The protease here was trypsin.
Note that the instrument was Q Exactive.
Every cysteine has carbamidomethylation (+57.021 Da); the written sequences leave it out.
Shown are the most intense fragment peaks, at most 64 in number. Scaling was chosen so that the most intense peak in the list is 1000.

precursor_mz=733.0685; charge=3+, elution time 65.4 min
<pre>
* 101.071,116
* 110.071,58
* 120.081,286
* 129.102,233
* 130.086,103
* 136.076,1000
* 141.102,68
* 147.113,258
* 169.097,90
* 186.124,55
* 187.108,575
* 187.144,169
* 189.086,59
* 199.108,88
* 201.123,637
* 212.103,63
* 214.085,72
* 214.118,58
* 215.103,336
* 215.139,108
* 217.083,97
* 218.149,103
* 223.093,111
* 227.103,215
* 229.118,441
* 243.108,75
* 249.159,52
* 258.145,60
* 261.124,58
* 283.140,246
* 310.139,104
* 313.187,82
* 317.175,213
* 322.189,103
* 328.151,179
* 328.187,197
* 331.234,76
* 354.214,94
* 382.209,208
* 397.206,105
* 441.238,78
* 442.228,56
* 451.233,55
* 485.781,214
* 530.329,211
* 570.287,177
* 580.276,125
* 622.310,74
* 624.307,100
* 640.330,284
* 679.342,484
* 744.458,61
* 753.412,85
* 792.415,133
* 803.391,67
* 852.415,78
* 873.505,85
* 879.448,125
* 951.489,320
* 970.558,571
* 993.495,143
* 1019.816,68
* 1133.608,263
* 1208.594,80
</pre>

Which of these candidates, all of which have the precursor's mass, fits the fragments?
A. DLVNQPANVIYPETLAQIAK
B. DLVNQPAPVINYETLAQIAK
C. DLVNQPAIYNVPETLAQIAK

The answer is DLVNQPANVIYPETLAQIAK, option A. Ion types: b and y; matched: 15 for A, 10 for B and 12 for C.

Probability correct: 99%
Explained peaks: 136.08 -> imm. Y | 201.12 -> a_2 | 970.56 -> y_9 | 229.12 -> b_2 | 951.49 -> b_9 | 640.33 -> internal PETLAQ | 1133.61 -> y_10 | 147.11 -> y_1 | 283.14 -> internal PAN | 129.10 -> y_1-H2O | 227.10 -> internal PE | 485.78 -> y_9++ | 530.33 -> y_5 | 382.21 -> internal PANV | 328.19 -> b_3 | 328.15 -> internal PET | 570.29 -> b_5 | 187.14 -> internal TL-CO | 101.07 -> imm. Q | 215.14 -> internal TL | 310.14 -> internal PET-H2O | 218.15 -> y_2 | 130.09 -> y_1-NH3 | 169.10 -> internal PA | 199.11 -> internal PE-CO | 873.51 -> y_8 | 313.19 -> internal LAQ | 852.42 -> b_8 | 331.23 -> y_3 | 243.11 -> internal NQ | 141.10 -> internal PA-CO | 744.46 -> y_7 | 261.12 -> internal YP | 214.12 -> internal VN | 442.23 -> b_4 | 186.12 -> internal VN-CO
Another precursor seems to contribute: DVLSFM[Oxidation]NPASQNSLVEEFR/3 at m/z 733.69, with 215.10 -> b_2 | 322.19 -> y_2 | 451.23 -> y_3 | 580.28 -> y_4 | 679.34 -> y_5 | 993.50 -> y_8 | 1208.59 -> y_10